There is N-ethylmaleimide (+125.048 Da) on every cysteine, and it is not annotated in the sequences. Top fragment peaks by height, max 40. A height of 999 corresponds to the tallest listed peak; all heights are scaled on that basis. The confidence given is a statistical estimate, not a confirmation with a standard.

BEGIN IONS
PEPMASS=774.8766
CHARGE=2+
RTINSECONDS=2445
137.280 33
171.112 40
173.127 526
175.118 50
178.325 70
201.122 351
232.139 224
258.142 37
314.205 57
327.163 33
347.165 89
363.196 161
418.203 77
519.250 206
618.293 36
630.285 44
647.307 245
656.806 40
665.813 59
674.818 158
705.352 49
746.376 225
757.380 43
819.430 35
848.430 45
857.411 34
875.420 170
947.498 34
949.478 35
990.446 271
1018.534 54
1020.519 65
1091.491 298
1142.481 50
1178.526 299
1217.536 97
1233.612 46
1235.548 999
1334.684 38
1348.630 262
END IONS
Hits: {"SIIGSTDEVQTADGR": 0.99}
Formula: C62H105N19O27
Mass error: -2.6 ppm
Cleavage: one end was not made by the enzyme
Residues the ladder does not order: S1-I2
Peak assignments: 171.112: int(IG) | 173.127: a2 | 175.118: y1 | 201.122: b2 | 232.139: y2 | 258.142: int(IGS) | 314.205: b3 | 347.165: y3 | 418.203: y4 | 519.250: y5 | 630.285: y6-NH3 | 647.307: y6 | 665.813: y13-H2O++ | 674.818: y13++ | 746.376: y7 | 857.411: y8-H2O | 875.420: y8 | 990.446: y9 | 1091.491: y10 | 1178.526: y11 | 1217.536: y12-H2O | 1235.548: y12 | 1348.630: y13

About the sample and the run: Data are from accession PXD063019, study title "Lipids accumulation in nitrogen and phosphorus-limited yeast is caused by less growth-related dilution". Species in the dataset: Yarrowia lipolytica and Rhodotorula toruloides. Peptides were produced with trypsin as the protease. The experiment used HCD for fragmentation.